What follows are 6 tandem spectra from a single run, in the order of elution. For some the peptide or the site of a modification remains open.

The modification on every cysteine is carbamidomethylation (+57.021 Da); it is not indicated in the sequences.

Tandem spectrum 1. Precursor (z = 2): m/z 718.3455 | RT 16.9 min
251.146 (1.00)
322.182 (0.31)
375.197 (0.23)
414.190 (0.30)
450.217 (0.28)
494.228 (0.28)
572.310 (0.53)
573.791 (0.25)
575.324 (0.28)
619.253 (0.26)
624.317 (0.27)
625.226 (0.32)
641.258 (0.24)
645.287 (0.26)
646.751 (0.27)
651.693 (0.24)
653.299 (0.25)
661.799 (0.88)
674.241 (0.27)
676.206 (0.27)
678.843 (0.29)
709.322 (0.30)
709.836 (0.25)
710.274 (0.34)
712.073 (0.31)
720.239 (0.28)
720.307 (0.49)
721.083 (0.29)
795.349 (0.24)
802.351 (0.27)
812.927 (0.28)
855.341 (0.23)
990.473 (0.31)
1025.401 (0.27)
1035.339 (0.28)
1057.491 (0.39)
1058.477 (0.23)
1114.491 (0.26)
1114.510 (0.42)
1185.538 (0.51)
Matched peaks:
  375.197 y3 +NNK
  1057.491 y9
  1114.510 y10 +G
  1185.538 y11 +A
  661.799 y12++ +H
  251.146 b2 +LH
  322.182 b3 +A
  494.228 b5 +GN[+0.9840]
  645.287 b12++
  709.836 prec-NH3++
Best match: LHAGN[+0.9840]GVYTFNNK
Probability correct: 95%
Alternative assignments: none found
Modifications: deamidation on N5
Formula: C64H94N18O20
Monoisotopic mass: 1434.6892 Da
Order not fixed by the main ion series: G6-F10

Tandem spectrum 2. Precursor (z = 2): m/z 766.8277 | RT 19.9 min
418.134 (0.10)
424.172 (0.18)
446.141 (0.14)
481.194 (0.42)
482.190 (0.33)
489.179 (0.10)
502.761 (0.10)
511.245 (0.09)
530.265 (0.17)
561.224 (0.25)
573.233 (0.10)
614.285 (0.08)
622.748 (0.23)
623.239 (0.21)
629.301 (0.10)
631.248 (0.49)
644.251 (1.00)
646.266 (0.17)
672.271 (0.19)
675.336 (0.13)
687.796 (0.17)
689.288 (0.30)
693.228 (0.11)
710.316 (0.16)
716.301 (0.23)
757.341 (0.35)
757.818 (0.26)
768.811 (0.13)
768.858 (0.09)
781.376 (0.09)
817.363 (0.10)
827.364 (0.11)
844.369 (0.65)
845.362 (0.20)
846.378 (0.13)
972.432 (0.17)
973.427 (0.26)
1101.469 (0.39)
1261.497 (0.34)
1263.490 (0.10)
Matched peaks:
  424.172 y3 +HMH
  481.194 y4 +G
  644.251 y5 +Y
  757.341 y6 +L
  844.369 y7 +S
  972.432 y8 +Q
  1101.469 y9 +E
  1261.497 y10 +C
  631.248 y10++
  687.796 y11++ +I
  716.301 y12++ +G
  561.224 b5
  689.288 b6 +Q
  622.748 y10-NH3++
  672.271 b6-NH3
  757.818 prec-H2O++
  418.134 internal CEQ
Best match: TGICEQSLYGHMH
Probability correct: 99%
Alternative assignments: none found
Modifications: only the fixed ones
Formula: C64H97N19O21S2
Monoisotopic mass: 1531.6548 Da
Order not fixed by the main ion series: H11-H13

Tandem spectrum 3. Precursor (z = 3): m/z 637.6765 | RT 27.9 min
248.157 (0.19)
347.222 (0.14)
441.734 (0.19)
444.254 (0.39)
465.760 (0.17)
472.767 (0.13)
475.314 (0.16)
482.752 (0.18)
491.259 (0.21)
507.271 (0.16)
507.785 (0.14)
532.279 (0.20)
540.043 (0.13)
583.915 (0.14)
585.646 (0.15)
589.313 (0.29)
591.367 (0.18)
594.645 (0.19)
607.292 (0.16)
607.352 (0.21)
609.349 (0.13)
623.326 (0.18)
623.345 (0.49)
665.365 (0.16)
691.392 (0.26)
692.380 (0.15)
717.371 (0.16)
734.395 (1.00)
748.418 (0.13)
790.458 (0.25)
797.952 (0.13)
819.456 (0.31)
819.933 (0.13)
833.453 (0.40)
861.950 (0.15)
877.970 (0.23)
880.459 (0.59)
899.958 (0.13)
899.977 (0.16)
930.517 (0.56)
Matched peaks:
  248.157 y2 +TK
  347.222 y3 +V
  734.395 y6 +SEK[+43.0058]
  833.453 y7 +V
  930.517 y8 +P
  465.760 y8++
  819.456 y14++
  623.326 b5
  880.459 b7 +EK
  491.259 b8++ +T
  589.313 b10++ +PV
  717.371 y6-NH3
  507.271 y9-H2O++
  482.752 b8-NH3++
Best match: LCVLHEKTPVSEK[+43.0058]VTK
Probability correct: 35%
Alternative assignments: none of these, 65%

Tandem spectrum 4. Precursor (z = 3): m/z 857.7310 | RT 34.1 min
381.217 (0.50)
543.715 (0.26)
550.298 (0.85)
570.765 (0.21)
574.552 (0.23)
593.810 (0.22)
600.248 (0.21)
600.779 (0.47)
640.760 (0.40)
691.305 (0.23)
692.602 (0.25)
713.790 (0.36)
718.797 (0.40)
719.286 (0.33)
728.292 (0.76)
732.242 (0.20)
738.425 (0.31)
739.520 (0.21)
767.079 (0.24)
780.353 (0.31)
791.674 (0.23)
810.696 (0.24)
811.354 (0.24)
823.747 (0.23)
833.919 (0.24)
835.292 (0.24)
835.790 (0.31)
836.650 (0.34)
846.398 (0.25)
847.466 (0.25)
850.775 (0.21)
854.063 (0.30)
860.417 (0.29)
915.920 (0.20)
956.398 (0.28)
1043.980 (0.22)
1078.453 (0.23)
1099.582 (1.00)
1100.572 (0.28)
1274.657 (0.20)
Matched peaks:
  381.217 y3 +PHK
  738.425 y6 +IML
  1099.582 y9 +PYT
  550.298 y9++
  593.810 y10++ +S
  780.353 b7
  600.779 b11-H3PO4++
  640.760 b11-H2O++
  728.292 b13-NH3++
Best match: LAQTAS[+79.9663]KECQTSSPYTIMLPHK
Probability correct: 35%
Alternative assignments: LAQT[+79.9663]ASKECQTSSPYTIMLPHK, 15%; LAQTASKECQTSS[+79.9663]PYTIMLPHK, 15%; LAQTASKECQT[+79.9663]SSPYTIMLPHK, 10%; none of these, 25%

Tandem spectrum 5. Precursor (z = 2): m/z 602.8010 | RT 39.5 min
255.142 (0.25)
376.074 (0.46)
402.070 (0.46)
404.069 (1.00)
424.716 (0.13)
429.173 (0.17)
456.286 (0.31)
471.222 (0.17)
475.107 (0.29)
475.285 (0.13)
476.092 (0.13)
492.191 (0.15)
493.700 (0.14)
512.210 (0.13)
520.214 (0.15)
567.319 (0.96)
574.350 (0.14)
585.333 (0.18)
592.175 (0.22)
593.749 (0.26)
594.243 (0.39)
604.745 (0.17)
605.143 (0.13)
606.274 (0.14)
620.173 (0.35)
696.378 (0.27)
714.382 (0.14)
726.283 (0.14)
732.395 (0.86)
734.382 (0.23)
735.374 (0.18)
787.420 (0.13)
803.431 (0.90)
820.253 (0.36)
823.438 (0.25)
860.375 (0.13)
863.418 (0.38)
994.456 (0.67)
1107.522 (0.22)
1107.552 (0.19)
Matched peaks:
  475.285 y4
  574.350 y5 +V
  734.382 y6 +C
  863.418 y7 +E
  994.456 y8 +M
  1107.552 y9 +L
  471.222 b4
Best match: PLMECVQVTK
Probability correct: 99%
Alternative assignments: none found
Modifications: only the fixed ones
Formula: C51H89N13O16S2
Monoisotopic mass: 1203.5992 Da
Order not fixed by the main ion series: Q7-K10

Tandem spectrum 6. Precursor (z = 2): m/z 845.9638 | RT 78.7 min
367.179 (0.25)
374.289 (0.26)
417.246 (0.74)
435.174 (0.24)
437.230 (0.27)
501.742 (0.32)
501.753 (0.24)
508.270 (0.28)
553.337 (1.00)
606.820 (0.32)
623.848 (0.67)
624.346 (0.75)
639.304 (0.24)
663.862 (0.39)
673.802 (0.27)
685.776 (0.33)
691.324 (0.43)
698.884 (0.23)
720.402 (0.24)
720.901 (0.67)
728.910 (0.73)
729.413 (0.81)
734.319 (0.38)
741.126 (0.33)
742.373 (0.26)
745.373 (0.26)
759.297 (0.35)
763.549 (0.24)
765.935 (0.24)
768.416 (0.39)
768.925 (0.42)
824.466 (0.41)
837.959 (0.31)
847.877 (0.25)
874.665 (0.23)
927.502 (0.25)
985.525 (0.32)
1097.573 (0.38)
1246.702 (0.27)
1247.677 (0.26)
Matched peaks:
  553.337 y4
  1246.702 y10
  623.848 y10++
  728.910 y12++ +PL
  742.373 b7
  720.402 y12-NH3++
  437.230 internal WIH
  508.270 internal PLPEA
  624.346 y10++ iso1
  729.413 y12++ iso1
Best match: YAPLPEAPWIHK[+43.0058]LL
Probability correct: 40%
Alternative assignments: none of these, 60%

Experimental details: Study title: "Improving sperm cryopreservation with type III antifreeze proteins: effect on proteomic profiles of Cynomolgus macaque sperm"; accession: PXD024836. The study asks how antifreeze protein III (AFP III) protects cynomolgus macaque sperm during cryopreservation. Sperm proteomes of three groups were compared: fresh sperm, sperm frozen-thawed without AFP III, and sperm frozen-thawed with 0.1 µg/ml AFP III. Conditions of this sample: organism: Macaca fascicularis; material: sperm. Cleavage enzyme: trypsin. Acquired on timsTOF Pro.